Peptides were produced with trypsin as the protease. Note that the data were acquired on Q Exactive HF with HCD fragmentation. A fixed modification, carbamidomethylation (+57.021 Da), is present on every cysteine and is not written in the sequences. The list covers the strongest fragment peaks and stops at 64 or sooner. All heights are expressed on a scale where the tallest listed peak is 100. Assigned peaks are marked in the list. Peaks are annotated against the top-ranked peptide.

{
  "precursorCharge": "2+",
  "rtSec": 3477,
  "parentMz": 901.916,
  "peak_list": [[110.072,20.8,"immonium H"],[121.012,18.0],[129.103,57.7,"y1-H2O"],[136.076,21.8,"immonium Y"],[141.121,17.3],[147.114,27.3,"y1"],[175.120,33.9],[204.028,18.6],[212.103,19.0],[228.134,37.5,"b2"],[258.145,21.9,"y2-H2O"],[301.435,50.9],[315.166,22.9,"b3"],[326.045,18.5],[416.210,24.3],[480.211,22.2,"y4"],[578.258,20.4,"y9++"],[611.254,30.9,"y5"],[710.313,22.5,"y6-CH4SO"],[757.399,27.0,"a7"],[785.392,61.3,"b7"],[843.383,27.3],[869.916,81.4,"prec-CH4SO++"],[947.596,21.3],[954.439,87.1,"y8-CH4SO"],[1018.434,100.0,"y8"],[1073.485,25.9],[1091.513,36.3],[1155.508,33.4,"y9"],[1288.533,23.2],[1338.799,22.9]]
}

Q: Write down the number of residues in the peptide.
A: 15 residues.

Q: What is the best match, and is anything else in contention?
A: LNSYGIHPFYMGM(+15.99)EK [90%] or LNSYGIHPFYM(+15.99)GMEK [10%]
The peaks do not settle the modification site.

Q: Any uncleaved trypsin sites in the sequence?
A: No missed sites.

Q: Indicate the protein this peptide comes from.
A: Sucrase-isomaltase, intestinal (si, A0AC58HWA7), residues 1122 to 1136.

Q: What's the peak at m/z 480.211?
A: The identity of the m/z 480.211 peak is y4: the last 4 residues (GMEK), charge 1+.

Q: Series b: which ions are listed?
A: b2, b3 and b7.